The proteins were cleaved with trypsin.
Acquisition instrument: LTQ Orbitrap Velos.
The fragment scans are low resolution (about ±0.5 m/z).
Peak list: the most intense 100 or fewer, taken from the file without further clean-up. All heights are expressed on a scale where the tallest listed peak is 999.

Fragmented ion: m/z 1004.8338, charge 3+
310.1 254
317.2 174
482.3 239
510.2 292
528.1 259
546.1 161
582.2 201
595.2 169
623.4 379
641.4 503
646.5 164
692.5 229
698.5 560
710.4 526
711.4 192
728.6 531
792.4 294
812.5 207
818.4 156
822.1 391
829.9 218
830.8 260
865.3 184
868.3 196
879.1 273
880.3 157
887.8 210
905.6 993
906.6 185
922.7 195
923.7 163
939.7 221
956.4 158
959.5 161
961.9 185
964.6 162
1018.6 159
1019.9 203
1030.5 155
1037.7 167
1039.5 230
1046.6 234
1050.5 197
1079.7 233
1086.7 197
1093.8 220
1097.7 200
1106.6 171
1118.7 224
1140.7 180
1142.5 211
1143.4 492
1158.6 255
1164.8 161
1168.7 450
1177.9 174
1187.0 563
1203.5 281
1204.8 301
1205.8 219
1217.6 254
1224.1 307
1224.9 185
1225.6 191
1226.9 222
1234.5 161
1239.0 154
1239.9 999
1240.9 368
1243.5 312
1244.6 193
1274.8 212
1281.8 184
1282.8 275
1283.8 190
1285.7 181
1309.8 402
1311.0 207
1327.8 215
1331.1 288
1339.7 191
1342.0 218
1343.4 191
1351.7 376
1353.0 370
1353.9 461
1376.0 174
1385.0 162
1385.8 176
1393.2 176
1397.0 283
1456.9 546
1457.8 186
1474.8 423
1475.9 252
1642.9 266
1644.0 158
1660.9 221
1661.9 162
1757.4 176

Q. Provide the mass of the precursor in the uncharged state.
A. 3011.480 Da [(m/z − 1.00728) × 3].

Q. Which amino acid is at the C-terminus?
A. Glutamine (Q).

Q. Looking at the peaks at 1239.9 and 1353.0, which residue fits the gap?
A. The spacing of 113.1 matches leucine or isoleucine (L/I), whose residue mass is 113.1.

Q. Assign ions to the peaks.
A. 698.5 y6, 939.7 y8 +KI, 1239.9 y11 +GNE, 1353.0 y12 +L, 1143.4 y20++, 1187.0 y21++ +S, 1243.5 y22++ +L, 641.4 b6, 728.6 b7 +S, 1097.7 b11, 1327.8 b13 +TE, 1474.8 b14 +F, 1660.9 b15 +W, 1037.7 b19++, 1226.9 b22++ +KIH, 1164.8 y10-H2O, 623.4 b6-H2O, 710.4 b7-H2O, 1079.7 b11-H2O, 1642.9 b15-H2O, 822.1 b15-H2O++, 922.7 y8-NH3 or b25+++, 711.4 b7-H2O isotope, 1240.9 y11 isotope, 1475.9 b14 isotope, 1644.0 b15-H2O isotope, 1661.9 b15 isotope

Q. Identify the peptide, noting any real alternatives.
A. EGFGHLSPTGNTEFWLGNEKIHLISTQ
Estimated confidence: high
Competing matches: none

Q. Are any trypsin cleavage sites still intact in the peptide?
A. 1; cleavage was missed after K20.

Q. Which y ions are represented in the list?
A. y6, y8, y11, y12, y20, y21 and y22.